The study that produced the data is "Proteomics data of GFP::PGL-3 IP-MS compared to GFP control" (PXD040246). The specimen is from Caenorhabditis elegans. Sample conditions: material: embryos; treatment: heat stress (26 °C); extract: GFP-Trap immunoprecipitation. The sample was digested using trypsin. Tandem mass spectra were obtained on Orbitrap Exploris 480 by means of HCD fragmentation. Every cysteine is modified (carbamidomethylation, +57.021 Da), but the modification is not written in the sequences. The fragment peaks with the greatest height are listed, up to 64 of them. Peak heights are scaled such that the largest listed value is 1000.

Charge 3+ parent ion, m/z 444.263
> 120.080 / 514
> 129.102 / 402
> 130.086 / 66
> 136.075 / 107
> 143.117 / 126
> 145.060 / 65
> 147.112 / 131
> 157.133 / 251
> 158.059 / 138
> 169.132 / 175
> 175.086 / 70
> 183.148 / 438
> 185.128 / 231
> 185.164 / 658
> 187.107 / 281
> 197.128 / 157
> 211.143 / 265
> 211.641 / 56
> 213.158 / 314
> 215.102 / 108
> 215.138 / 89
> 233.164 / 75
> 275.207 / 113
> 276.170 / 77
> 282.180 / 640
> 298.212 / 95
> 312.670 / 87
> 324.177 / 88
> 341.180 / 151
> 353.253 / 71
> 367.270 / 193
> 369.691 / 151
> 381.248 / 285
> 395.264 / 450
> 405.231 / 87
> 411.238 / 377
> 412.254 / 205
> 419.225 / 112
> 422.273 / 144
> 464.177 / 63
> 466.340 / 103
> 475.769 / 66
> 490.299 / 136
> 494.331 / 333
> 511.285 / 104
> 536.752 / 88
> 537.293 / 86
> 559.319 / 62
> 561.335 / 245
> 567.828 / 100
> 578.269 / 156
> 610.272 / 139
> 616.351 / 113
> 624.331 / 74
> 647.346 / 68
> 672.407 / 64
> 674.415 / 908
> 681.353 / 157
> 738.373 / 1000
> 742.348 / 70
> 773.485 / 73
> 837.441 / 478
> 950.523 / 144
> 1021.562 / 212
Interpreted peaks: 120.08 imm. F, 129.10 y1-H2O, 130.09 y1-NH3, 147.11 y1, 169.13 a2, 197.13 b2, 211.64 y3++, 275.21 y2, 282.18 int PLA, 298.21 int LAI, 312.67 y5++, 341.18 y6++, 353.25 a4, 369.69 y7++, 381.25 b4, 395.26 int PLAI, 411.24 y12+++, 419.23 y8++, 422.27 y3, 466.34 a5, 475.77 y9++, 494.33 b5, 511.29 y10++, 559.32 y11-NH3++, 567.83 y11++, 616.35 y12++, 624.33 y5, 681.35 y6, 738.37 y7, 837.44 y8, 950.52 y9, 1021.56 y10
Peptide matches:
1. VPLAIVGGSDFKK, 0.99
Modifications: none | Theoretical neutral mass: 1329.7656 Da | Matched intensity: 54% | Bonds covered: 11 of 12 | Protein match: Probable phosphomannomutase (F52B11.2, Q9XUE6) | Location: 41-53 | Taxon: Caenorhabditis elegans | Order not shown by the fragments: S9-D10